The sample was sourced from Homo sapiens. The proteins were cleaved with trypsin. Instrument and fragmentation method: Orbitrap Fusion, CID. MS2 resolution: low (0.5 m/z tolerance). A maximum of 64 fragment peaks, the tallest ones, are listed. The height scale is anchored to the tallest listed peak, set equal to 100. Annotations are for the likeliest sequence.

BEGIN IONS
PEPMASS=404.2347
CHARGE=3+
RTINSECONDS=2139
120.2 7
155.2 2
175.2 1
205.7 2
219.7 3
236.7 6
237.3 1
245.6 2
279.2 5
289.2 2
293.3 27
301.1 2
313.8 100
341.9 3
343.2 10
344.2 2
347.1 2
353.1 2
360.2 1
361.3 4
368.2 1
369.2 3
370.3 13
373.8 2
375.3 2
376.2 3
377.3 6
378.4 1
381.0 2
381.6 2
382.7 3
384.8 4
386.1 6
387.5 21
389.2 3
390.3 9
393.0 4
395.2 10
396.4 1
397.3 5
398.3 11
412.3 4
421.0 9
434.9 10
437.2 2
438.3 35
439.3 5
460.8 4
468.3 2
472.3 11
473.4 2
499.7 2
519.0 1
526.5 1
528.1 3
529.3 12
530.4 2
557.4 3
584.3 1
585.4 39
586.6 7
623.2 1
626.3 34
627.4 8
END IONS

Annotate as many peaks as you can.
120.2 → imm(F)
219.7 → b2++
236.7 → y4++
293.3 → b3++
313.8 → y6++
341.9 → b4++
370.3 → b5++
387.5 → y7++
398.3 → parent-H2O+++
438.3 → b2
439.3 → b2 isotope
472.3 → y4
473.4 → y4 isotope
529.3 → y5
530.4 → y5 isotope
557.4 → a3
585.4 → b3
586.6 → b3 isotope
626.3 → y6
627.4 → y6 isotope

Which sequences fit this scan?
[TMT6plex]-AHFPGPVTR (0.99)

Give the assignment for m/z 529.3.
The ion at m/z 529.3 is y5, corresponding to the last 5 residues (GPVTR), charge 1+.

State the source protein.
Immunity-related GTPase family Q protein (IRGQ, Q8WZA9), residues 545 to 553.

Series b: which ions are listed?
b2, b3, b4 and b5.